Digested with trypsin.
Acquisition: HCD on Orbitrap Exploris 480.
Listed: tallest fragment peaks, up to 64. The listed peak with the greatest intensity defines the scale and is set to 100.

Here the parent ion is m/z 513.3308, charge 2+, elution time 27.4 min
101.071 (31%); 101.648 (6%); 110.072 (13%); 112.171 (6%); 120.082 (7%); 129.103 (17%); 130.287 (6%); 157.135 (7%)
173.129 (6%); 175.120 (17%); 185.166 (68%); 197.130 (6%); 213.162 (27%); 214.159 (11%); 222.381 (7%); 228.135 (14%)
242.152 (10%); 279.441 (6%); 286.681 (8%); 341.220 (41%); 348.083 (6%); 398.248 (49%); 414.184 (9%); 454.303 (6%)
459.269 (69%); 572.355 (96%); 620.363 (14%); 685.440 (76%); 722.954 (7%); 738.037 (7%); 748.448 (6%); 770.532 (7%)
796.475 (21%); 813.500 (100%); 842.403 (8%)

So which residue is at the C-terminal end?
R, arginine.

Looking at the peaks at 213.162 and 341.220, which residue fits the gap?
Gap: 128.058 | Match: glutamine (Q) | Residue mass: 128.059

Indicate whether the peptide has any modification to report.
Negative.

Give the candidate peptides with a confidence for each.
LVQILGNLR (0.99)

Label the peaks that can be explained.
101.071: immonium Q; 175.120: y(1); 185.166: a(2); 213.162: b(2); 228.135: internal VQ; 242.152: internal QI; 286.681: y(5)^2; 341.220: b(3); 454.303: b(4); 459.269: y(4); 572.355: y(5); 685.440: y(6); 796.475: y(7)-NH3; 813.500: y(7)

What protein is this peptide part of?
FCD domain protein (DEACI_0522, A0A8S0W1U0), residues 153 to 161.

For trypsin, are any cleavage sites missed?
Zero.